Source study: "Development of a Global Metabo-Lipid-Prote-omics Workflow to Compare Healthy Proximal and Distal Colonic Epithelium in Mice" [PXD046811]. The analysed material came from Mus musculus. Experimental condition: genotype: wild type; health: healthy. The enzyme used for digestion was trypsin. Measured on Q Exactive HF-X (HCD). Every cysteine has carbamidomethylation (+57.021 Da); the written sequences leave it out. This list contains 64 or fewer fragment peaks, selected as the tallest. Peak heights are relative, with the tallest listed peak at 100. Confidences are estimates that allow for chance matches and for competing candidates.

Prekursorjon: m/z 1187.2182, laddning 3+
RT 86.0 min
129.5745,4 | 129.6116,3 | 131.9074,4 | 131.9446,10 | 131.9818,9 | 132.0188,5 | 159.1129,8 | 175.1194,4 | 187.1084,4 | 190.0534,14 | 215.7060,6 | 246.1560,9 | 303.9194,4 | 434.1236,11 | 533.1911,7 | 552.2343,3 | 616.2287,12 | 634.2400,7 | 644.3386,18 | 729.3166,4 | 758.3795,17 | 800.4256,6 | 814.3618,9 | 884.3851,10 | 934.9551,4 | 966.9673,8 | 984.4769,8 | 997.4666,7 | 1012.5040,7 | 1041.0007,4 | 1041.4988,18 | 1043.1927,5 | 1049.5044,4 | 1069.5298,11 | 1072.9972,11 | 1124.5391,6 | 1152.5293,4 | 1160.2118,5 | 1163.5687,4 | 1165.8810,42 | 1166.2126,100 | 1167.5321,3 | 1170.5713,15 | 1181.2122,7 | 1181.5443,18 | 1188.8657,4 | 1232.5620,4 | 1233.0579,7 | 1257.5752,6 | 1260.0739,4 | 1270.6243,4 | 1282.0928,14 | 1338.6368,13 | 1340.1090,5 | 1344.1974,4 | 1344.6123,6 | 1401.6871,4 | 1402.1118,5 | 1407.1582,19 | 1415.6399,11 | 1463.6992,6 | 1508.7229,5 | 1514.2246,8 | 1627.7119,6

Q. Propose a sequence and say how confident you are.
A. [+42.0106]-M[+15.9949]EDVTLHIVERPYSGFPDASSEGPEPTQGEAR
Confidence: confident

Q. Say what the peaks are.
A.
- 175.1194: y1
- 246.1560: y2
- 758.3795: y7
- 984.4769: y9
- 1041.4988: y10
- 1257.5752: y12
- 1344.6123: y13
- 1415.6399: y14
- 1627.7119: y16
- 814.3618: y16++
- 1232.5620: y23++
- 1282.0928: y24++
- 1338.6368: y25++
- 1407.1582: y26++
- 1463.6992: y27++
- 1514.2246: y28++
- 190.0534: b1
- 434.1236: b3
- 533.1911: b4
- 634.2400: b5
- 884.3851: b7
- 997.4666: b8
- 966.9673: b16++
- 1072.9972: b18++
- 1260.0739: b22++
- 1152.5293: y11-H2O
- 616.2287: b5-H2O
- 729.3166: b6-H2O
- 1165.8810: parent-CH4SO+++
- 1181.2122: parent-H2O+++
- 1181.5443: parent-NH3+++
- 1166.2126: parent-CH4SO+++ iso1
- 1233.0579: y23++ iso1

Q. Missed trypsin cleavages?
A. Missed sites: 0.

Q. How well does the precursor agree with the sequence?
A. Referenced to the computed m/z of 1187.2142, the error is +3.3 ppm.

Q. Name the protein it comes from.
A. Caveolae-associated protein 1 (Cavin1, O54724), residues 1 to 32.